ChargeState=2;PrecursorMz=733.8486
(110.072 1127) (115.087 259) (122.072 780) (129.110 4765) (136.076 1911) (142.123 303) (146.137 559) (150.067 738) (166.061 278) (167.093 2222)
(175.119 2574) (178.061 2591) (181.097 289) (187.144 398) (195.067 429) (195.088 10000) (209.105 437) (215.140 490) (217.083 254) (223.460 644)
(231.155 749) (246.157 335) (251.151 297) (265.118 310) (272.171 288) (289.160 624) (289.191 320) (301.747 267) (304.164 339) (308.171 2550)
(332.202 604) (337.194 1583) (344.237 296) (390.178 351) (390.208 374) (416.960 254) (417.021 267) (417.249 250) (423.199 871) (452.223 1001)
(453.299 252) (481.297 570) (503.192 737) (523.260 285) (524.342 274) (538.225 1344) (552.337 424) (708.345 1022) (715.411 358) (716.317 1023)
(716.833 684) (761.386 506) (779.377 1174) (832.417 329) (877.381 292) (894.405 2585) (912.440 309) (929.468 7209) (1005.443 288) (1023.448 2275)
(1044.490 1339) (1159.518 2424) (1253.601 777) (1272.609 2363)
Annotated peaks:
- imm H, 110.07
- a2, 167.09
- y1, 175.12
- b2, 195.09
- internal HL, 251.15
- y2, 304.16
- b3, 308.17
- y3, 417.25
- b4, 423.20
- b5, 538.23
- y6, 761.39
- y7, 832.42
- y8-17, 912.44
- y8, 929.47
- y9, 1044.49
- y10, 1159.52
- y11, 1272.61
Peptide matches:
* GHLDDPASQEIER | 99%
Mods: none
Chemical formula: C60H95N19O24
Theoretical neutral mass: 1465.6797 Da
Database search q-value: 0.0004
Residues the ladder does not order: G1-H2, S8-E10

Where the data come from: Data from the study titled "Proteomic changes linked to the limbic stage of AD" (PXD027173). Organism: Homo sapiens. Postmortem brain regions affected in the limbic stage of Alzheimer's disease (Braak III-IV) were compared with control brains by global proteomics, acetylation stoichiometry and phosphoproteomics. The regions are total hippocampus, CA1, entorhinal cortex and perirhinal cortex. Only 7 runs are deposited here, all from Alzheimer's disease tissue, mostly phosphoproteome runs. Recorded for this sample: material: brain tissue, entorhinal cortex; clinical group: Alzheimer's disease (Braak stage III-IV); extract: NAS-d3 chemical acetylation, unenriched peptides (global proteome and acetylome). enzyme=trypsin. How were the spectra acquired? On Q Exactive HF, using HCD.